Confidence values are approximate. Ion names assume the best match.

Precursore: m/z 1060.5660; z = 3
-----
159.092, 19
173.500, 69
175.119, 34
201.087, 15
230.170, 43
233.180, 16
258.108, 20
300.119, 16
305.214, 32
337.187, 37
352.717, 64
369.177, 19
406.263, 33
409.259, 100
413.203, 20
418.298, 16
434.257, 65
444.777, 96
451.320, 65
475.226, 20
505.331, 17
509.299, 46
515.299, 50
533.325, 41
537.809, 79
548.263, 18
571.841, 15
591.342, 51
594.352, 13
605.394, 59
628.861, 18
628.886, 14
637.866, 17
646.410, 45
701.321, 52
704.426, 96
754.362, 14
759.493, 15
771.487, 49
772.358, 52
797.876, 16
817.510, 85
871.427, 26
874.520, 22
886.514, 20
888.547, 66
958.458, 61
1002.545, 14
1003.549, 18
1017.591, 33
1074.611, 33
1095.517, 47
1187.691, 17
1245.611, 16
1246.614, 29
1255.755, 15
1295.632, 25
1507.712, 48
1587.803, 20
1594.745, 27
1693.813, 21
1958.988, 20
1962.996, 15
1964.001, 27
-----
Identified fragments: y1 at 175.119, y4 at 475.226, y6 at 701.321, y7 at 772.358, y8 at 871.427, y9 at 958.458, y10 at 1095.517, y10(2+) at 548.263, y12 at 1295.632, y14 at 1507.712, y14(2+) at 754.362, y15 at 1594.745, y15(2+) at 797.876, y16 at 1693.813, b1 at 406.263, b3 at 591.342, b4 at 704.426, b5 at 817.510, b6 at 888.547, b7 at 1017.591, b8 at 1074.611, b9 at 1187.691, int. AEG at 258.108, int. SPD at 300.119, int. PDSI at 413.203, tag ion at 305.214
Assignment: [+304.2071]-TANLLAEGLSLVVSPDSIHSVAPENEGR
Match confidence: 0.99
Mods: a TMTpro tag on the N-terminus | Molecular formula: C131[13C]7H228N36[15N]2O47 | Calculated mass: 3178.6795 Da | Precursor error: -1.0 ppm | Backbone bonds with an ion: 19 of 27 | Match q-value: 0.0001 | Measured neutral mass: 3178.676 Da | Order taken from the database: A2-N3, S10-V12, P15-D16, S17-I18, P23-E24, N25-G27
Likely also present: [+304.2071]-EVLLDEDDDLWIALR, charge 2, m/z 1060.06; its peaks: b2 at 533.325, b3 at 646.410, b4 at 759.493, y6 at 771.487, b5 at 874.520, y7 at 886.514, y10 at 1245.611

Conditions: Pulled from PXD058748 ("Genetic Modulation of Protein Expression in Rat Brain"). Sample organism: Rattus norvegicus. The sample: material: whole brain. Enzymatic digestion was performed using trypsin. MS instrument: Orbitrap Fusion | fragmentation: HCD.